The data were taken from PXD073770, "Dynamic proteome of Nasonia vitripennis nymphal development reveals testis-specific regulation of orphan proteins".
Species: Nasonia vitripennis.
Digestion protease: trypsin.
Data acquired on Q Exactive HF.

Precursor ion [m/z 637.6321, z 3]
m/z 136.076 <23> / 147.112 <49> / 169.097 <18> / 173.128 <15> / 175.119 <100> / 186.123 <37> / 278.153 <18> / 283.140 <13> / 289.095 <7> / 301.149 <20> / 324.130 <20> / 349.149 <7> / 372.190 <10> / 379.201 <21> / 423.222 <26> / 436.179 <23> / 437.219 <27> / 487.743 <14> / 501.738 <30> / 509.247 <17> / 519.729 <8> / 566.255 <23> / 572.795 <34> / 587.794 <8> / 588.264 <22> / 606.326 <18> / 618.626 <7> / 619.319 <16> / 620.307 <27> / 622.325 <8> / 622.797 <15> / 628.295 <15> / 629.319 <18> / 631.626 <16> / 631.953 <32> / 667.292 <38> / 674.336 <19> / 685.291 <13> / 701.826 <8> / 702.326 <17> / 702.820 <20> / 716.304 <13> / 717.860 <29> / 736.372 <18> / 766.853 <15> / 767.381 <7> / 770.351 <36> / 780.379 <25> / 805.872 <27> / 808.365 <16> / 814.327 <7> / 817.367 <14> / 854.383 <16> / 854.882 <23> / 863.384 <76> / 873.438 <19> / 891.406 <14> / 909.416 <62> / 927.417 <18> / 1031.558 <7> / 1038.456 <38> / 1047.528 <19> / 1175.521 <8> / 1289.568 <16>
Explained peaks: y1 +K (147.112), y2 +M (278.153), y3 +T (379.201), y5 +C(cam)Q (667.292), y6 +L (780.379), y7 +E (909.416), y8 +E (1038.456), y8 2+ (519.729), y9 +H (1175.521), y9 2+ (588.264), y10 +N (1289.568), y11 2+ +L (701.826), y12 2+ +H (770.351), y13 2+ +A (805.872), y14 2+ +D (863.384), y15 2+ +K (927.417), y15 3+ (618.626), b2 +GK (186.123), b3 +D (301.149), b4 +A (372.190), b5 +H (509.247), b6 +L (622.325), b7 +N (736.372), b8 +H (873.438), b8 2+ (437.219), b9 2+ +E (501.738), b10 2+ +E (566.255), b11 2+ +L (622.797), b12 2+ +C(cam) (702.820), b13 2+ +Q (766.853), b14 2+ +T (817.367), y7-H2O (891.406), y14-H2O 2+ (854.383), y14-NH3 2+ (854.882), b2-NH3 (169.097), b3-H2O (283.140), b14-H2O 2+ (808.365), parent-H2O 3+ (631.626), parent-NH3 3+ (631.953), int C(cam)Q (289.095), int DAH (324.130)
Shortlist:
  GKDAHLNHEELC(cam)QTMK | 0.99
Chemical formula: C78H127N25O27S2
Explained intensity: 66%
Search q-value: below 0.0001
Order taken from the database: none